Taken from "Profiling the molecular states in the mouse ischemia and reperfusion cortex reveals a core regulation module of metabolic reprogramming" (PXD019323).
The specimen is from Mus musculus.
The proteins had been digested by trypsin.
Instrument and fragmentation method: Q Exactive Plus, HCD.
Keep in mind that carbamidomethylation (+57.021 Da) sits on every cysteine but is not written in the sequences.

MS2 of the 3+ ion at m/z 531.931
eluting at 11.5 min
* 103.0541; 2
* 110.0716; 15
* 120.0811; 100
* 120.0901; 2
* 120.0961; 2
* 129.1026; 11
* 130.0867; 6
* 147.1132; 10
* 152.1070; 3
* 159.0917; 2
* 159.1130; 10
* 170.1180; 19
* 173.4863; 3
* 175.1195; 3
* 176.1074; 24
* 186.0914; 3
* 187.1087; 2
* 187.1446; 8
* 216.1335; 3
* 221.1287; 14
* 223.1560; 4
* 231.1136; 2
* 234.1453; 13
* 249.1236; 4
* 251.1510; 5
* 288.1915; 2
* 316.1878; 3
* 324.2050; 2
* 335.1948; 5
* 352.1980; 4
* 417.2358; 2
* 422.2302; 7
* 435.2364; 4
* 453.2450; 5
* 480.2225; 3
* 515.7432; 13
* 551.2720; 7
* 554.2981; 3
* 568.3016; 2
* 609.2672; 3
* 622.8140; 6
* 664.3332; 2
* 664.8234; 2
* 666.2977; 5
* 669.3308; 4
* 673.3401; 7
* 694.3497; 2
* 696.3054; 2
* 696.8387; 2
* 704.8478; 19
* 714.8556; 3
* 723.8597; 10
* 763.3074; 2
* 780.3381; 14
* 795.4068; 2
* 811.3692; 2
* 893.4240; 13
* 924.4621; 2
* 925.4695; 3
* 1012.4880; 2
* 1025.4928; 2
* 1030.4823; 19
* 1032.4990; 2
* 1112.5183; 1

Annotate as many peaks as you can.
110.07 → H immonium
120.08 → F immonium
129.10 → y1-18
130.09 → y1-17
147.11 → y1
159.09 → y3-18^2
216.13 → y2-18
221.13 → a2
223.16 → internal HL-28
231.11 → b2-18
234.15 → y2
249.12 → b2
251.15 → internal HL
288.19 → internal TK[hydroxyisobutyryl]-28
316.19 → internal TK[hydroxyisobutyryl]
324.21 → internal K[hydroxyisobutyryl]H-28
335.19 → y3
352.20 → internal K[hydroxyisobutyryl]H
417.24 → internal TTK[hydroxyisobutyryl]
422.23 → y4
435.24 → internal TK[hydroxyisobutyryl]H-18
453.25 → internal TK[hydroxyisobutyryl]H
480.22 → internal HLND
515.74 → y9^2
551.27 → y5
554.30 → internal TTK[hydroxyisobutyryl]H
622.81 → y10^2
664.33 → y11-18^2
664.82 → y11-17^2
666.30 → y6
673.34 → y11^2
714.86 → y12-18^2
723.86 → y12^2
763.31 → y7-17
780.34 → y7
893.42 → y8
1030.48 → y9

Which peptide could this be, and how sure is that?
FTTK[hydroxyisobutyryl]HLNDESTSK (very likely)